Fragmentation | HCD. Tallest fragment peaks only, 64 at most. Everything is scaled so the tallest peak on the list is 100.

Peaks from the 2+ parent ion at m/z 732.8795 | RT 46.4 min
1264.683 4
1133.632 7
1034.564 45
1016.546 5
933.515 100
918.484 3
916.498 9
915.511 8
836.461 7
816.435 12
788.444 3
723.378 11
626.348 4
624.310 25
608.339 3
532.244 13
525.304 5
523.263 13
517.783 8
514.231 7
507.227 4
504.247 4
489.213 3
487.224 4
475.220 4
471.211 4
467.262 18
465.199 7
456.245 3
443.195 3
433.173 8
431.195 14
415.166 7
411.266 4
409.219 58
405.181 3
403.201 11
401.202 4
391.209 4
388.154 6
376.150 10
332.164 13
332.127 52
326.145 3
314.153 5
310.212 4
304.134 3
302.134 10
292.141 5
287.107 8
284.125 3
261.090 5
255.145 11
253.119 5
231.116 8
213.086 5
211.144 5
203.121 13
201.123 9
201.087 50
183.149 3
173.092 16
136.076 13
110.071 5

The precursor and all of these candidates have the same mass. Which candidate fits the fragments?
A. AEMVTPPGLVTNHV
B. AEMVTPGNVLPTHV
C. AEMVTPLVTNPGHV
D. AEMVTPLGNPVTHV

It is C, AEMVTPLVTNPGHV. b and y ions matched to peaks: 12 for A, 12 for B, 16 for C and 13 for D.

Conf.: 0.99
Fragment matches:
255.145  y2+
409.219  y4+
523.263  y5+
624.310  y6+
723.378  y7+
836.461  y8+
933.515  y9+
467.262  y9++
1034.564  y10+
517.783  y10++
1133.632  y11+
1264.683  y12+
201.087  b2+
332.127  b3+
431.195  b4+
532.244  b5+
391.209  y4-H2O+
915.511  y9-H2O+
1016.546  y10-H2O+
514.231  b5-H2O+
173.092  a2+
304.134  a3+
403.201  a4+
504.247  a5+
183.149  internal-PL-CO
201.123  internal-VT
203.121  internal-MV-CO
211.144  internal-PL
231.116  internal-MV
261.090  internal-EM
292.141  internal-PGH
310.212  internal-PLV
314.153  internal-MVT-H2O
332.164  internal-MVT
525.304  internal-PLVTN
110.071  imm(H)